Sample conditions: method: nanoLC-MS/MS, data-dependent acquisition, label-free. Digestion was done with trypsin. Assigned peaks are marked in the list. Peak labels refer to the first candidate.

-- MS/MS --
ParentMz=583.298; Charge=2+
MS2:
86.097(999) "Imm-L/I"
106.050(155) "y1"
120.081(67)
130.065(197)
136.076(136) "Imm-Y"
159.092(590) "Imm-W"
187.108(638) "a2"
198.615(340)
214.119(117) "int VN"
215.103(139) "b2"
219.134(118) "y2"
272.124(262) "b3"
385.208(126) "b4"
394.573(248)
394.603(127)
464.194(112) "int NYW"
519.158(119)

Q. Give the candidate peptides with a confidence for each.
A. DVGLVNYWIS 0.99